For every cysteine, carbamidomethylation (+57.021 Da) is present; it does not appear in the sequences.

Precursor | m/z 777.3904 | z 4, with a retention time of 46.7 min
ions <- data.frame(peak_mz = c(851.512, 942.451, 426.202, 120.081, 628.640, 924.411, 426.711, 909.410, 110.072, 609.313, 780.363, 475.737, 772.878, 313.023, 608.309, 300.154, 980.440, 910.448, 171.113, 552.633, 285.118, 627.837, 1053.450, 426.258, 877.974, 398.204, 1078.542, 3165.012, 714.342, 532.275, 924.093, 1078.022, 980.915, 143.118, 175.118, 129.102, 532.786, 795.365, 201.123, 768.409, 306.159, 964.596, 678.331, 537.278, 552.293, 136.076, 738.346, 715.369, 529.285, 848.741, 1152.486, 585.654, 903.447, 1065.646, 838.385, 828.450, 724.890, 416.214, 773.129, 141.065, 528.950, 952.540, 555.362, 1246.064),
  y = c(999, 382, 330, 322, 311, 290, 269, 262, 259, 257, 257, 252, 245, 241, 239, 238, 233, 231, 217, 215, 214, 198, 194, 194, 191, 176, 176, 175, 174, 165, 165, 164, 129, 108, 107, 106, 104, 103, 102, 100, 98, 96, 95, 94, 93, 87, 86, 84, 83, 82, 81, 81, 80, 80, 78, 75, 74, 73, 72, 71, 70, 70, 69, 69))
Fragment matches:
m/z 175.118: y(1)
m/z 537.278: y(4)
m/z 608.309: y(5)
m/z 780.363: y(7)
m/z 909.410: y(8)
m/z 1152.486: y(10)
m/z 1078.022: y(20)++
m/z 715.369: b(7)
m/z 426.711: b(8)++
m/z 532.786: b(10)++
m/z 528.950: b(15)+++
m/z 828.450: b(16)++
m/z 552.633: b(16)+++
m/z 877.974: b(17)++
m/z 585.654: b(17)+++
m/z 552.293: b(11)-H2O++
m/z 772.878: p-NH3++++
m/z 110.072: immonium H
m/z 136.076: immonium Y
m/z 529.285: b(15)+++ M+1
m/z 609.313: y(5) M+1
m/z 773.129: p-NH3++++ M+1
Proposed peptides:
- RLSGTEAHVLGLVNHAVAQNEEGDAAYQR with an M+1 precursor, probable
Mods: none
Calculated monoisotopic mass: 3104.5388 Da
Share of listed intensity explained: 31%
Bond coverage: 13 of 28
From protein: Enoyl-CoA hydratase domain-containing protein 2, mitochondrial (ECHDC2, Q86YB7)
Taxon: Homo sapiens
Measured neutral mass: 3105.532 Da (M+1 peak)
Order not fixed by the main ion series: R1-A7, G11-H15, A18-Q19, N20-E21, G23-D24, A26-Q28

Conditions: The material is from Homo sapiens. Protease: trypsin. Fragmentation mode: HCD.